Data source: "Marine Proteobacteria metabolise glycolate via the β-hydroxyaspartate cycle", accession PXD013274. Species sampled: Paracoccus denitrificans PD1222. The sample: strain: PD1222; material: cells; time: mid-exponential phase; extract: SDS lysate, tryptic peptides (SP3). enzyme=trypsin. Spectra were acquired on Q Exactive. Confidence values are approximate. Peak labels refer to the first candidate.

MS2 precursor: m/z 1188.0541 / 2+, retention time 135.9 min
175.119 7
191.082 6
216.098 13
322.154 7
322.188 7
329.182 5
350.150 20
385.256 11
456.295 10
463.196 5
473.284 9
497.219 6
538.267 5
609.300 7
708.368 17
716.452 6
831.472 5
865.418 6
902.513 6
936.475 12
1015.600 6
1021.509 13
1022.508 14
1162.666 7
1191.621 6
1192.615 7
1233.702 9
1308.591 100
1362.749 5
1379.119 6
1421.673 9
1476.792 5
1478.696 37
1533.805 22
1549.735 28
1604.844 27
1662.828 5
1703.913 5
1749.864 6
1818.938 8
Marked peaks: 1308.591 y11 | 1478.696 y13 | 1549.735 y14 | 350.150 b2 | 708.368 y6 | 936.475 y8 | 1421.673 y12 | 322.188 y2 | 175.119 y1 | 322.154 a2 | 609.300 y5 | 1749.864 y16 | 497.219 b3 | 1662.828 y15 | 538.267 y4 | 463.196 internal WFE
Call: YWFESLAGLPC[Carbamidomethyl]DLDVASEFR
Posterior probability: 99%
Mods: carbamidomethylation on C11
Theoretical neutral mass: 2374.0940 Da
Precursor mass error: -0.1 ppm
Source protein: Glutamine--fructose-6-phosphate aminotransferase [isomerizing] (glmS, A1AZN7)
Location: 308-327
Organism: Paracoccus denitrificans
Residues whose order the peaks leave open: Y1-W2, P10-D12, L13-D14, S17-E18
Further peaks fit a co-eluting peptide: TNLEAYIANNDRDSNETDNAFGIGVNYDLGGAR (3+), giving 216.098 b2 | 329.182 b3 | 473.284 y5 | 865.418 y8 | 1021.509 y10 | 1191.621 y12